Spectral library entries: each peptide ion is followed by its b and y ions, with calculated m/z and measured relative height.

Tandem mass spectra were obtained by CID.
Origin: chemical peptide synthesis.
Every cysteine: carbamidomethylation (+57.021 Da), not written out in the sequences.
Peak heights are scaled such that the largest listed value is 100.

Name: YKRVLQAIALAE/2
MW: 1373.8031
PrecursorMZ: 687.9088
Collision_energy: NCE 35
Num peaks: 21
219.098 4 y2
332.182 3 y3
403.219 5 y4
430.261 5 b7^2+
448.267 3 b3
486.803 19 b8^2+
516.303 2 y5
522.322 52 b9^2+
547.335 3 b4
578.864 91 b10^2+
587.340 3 y6
606.377 2 y11^2+
614.382 100 b11^2+
660.419 9 b5
715.398 1 y7
788.478 14 b6
859.515 12 b7
972.599 35 b8
1043.636 23 b9
1083.652 2 y10
1156.720 5 b10

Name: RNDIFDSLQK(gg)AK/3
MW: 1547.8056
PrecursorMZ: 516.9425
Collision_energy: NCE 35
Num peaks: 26
218.150 11 y2
271.151 1 b2
294.677 5 y4^2+
323.669 2 b5^2+
351.219 10 y5^2+
381.182 2 b6^2+
386.178 14 b3
394.735 21 y6^2+
424.698 16 b7^2+
452.248 12 y7^2+
460.288 56 y3
481.241 8 b8^2+
499.262 57 b4
525.783 2 y8^2+
545.270 4 b9^2+
582.325 7 y9^2+
588.346 100 y4
646.331 23 b5
666.339 13 b10^2+
701.430 28 y5
761.358 27 b6
788.462 13 y6
848.390 29 b7
903.489 10 y7
961.474 9 b8
1089.532 7 b9

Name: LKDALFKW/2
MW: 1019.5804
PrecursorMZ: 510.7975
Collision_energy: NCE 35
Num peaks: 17
205.097 35 y1
242.186 19 b2
332.694 1 y5^2+
333.192 16 y2
357.213 12 b3
390.208 1 y6^2+
408.753 10 b7^2+
428.250 8 b4
454.255 33 y7^2+
480.261 25 y3
541.334 15 b5
593.345 12 y4
664.382 20 y5
688.403 29 b6
779.409 100 y6
816.498 65 b7
907.504 3 y7

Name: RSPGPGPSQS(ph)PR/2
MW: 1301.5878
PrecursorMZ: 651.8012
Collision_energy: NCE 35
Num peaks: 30
244.140 64 b2
272.172 67 y2
276.648 14 b6^2+
325.174 11 b7^2+
341.193 18 b3
368.690 2 b8^2+
376.160 8 y6^2+
398.215 68 b4
404.671 11 y7^2+
432.720 21 b9^2+
439.170 5 y3
453.197 7 y8^2+
481.708 9 y9^2+
495.267 30 b5
516.219 22 b10^2+
530.235 26 y10^2+
552.289 59 b6
564.745 6 b11^2+
567.229 51 y4
573.751 100 y11^2+
736.374 25 b8
751.313 31 y6
808.335 19 y7
864.432 11 b9
905.388 40 y8
962.409 21 y9
1031.431 31 b10
1059.462 84 y10
1128.483 8 b11
1146.494 8 y11